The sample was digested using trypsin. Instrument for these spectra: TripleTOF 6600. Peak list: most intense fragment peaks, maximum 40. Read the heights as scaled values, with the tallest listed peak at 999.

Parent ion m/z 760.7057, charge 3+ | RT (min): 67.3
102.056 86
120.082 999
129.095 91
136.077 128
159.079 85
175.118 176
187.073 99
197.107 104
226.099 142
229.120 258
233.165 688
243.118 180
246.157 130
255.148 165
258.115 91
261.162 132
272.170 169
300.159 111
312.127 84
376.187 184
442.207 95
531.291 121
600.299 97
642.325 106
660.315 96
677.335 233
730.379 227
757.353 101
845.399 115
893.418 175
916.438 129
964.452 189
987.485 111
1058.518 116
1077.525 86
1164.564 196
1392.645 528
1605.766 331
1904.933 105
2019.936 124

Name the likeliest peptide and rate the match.
FLDAIDGRPMSIASENQYPR (0.99)

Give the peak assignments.
imm E at 102.056, imm F at 120.082, imm Y at 136.077, y1 at 175.118, a2 at 233.165, y2-NH3 at 255.148, b2 at 261.162, y2 at 272.170, b3 at 376.187, y5-NH3 at 660.315, y5 at 677.335, y7 at 893.418, y8 at 964.452, y19-NH3++ at 1058.518, y9 at 1077.525, y10 at 1164.564, y12 at 1392.645, y14 at 1605.766, y17 at 1904.933, y18 at 2019.936

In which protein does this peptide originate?
Coenzyme F420-dependent N5,N10-methylene tetrahydromethanopterin reductase and related flavin-dependent oxidoreductases (Cgl2785, Q8NM01), residues 139 to 158.

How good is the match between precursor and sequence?
The error is -2.3 ppm, given a calculated m/z of 760.7074.

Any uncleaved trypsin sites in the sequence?
The peptide contains none.

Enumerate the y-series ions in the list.
y1, y2, y5, y7, y8, y9, y10, y12, y14, y17 and y18.